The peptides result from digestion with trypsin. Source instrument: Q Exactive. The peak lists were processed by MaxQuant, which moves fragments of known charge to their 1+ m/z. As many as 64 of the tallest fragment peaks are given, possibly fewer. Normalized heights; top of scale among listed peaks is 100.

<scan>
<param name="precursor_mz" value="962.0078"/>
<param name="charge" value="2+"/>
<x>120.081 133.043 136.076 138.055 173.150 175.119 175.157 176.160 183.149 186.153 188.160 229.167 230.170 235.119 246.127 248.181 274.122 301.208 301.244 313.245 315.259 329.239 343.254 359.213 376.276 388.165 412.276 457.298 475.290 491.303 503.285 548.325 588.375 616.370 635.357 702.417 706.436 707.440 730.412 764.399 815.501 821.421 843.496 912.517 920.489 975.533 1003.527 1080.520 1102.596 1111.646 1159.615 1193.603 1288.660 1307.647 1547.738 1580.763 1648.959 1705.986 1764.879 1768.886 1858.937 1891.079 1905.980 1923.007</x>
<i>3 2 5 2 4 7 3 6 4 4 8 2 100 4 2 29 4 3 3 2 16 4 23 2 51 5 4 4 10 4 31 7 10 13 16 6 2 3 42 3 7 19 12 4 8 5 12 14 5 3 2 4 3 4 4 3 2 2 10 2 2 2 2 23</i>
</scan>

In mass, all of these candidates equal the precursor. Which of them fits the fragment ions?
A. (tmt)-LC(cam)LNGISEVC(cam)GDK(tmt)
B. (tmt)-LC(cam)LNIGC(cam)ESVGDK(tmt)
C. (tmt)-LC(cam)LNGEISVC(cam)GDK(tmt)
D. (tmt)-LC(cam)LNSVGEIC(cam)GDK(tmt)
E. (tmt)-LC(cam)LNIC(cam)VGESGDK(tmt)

Result: E, (tmt)-LC(cam)LNIC(cam)VGESGDK(tmt). b and y ions matched to peaks: 11 for A, 13 for B, 11 for C, 12 for D and 21 for E.

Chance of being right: 99%
Annotation: 133.043 Imm-C(cam), 230.170 tag ion, 246.127 internal C(cam)L-CO, 274.122 internal C(cam)L, 315.259 a1, 343.254 b1, 376.276 y1, 388.165 internal C(cam)LN, 475.290 a2, 491.303 y2, 503.285 b2, 548.325 y3, 588.375 a3, 616.370 b3, 635.357 y4, 702.417 a4, 730.412 b4, 764.399 y5, 815.501 a5, 821.421 y6, 843.496 b5, 920.489 y7, 975.533 a6, 1003.527 b6, 1080.520 y8, 1102.596 b7, 1159.615 b8, 1193.603 y9, 1288.660 b9, 1307.647 y10, 1547.738 b12, 1580.763 y12, 1923.007 parent